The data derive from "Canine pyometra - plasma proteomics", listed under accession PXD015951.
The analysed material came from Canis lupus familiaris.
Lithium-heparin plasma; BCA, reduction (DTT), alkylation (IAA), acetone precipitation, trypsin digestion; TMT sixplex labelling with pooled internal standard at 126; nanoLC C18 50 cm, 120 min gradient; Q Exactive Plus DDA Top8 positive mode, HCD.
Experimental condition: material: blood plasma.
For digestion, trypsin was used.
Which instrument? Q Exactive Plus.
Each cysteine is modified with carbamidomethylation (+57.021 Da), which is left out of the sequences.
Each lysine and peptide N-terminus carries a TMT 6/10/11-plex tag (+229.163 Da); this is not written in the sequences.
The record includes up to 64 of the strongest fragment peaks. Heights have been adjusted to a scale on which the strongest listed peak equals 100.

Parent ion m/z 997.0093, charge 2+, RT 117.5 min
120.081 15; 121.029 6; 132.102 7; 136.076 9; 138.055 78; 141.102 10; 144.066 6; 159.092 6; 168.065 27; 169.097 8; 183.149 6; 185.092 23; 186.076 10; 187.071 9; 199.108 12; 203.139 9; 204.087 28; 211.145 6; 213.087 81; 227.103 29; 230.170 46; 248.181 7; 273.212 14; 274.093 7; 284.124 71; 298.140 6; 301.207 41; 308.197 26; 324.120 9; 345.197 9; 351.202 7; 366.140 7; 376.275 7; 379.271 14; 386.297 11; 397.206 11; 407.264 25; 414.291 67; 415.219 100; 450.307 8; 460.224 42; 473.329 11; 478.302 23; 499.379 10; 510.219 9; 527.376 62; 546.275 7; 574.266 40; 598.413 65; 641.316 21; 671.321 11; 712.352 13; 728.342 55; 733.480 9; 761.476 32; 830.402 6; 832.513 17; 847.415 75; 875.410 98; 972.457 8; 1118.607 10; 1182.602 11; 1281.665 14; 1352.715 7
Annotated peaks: F immonium at 120.08, y1+ at 132.10, y2+ at 203.14, tag ion at 230.17, PDA internal at 284.12, APE internal at 298.14, PPL internal at 308.20, b1+ at 345.20, y4-H2O+ at 397.21, PPLV internal at 407.26, y4+ at 415.22, b2+ at 460.22, PPLVA internal at 478.30, PEPDA internal at 510.22, a3+ at 546.28, b3+ at 574.27, y6+ at 641.32, b4+ at 671.32, y7+ at 712.35, b5+ at 728.34, a6+ at 847.42, b6+ at 875.41, b7+ at 972.46, y11+ at 1118.61, b9+ at 1182.60, b10+ at 1281.67, b11+ at 1352.72
Peptide: DDNPGFPPLVAPEPDAL
Assignment confidence: 99%
Monoisotopic mass: 1992.0043 Da; Precursor error: -0.1 ppm; Explained intensity: 50%; Backbone bonds with an ion: 13 of 16; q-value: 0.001; From protein: Albumin (ALB, P49822); Protein positions: 131-147; Organism: Canis lupus; Precursor neutral mass: 1992.004 Da; Order not shown by the fragments: P8-L9, P12-E13, P14-D15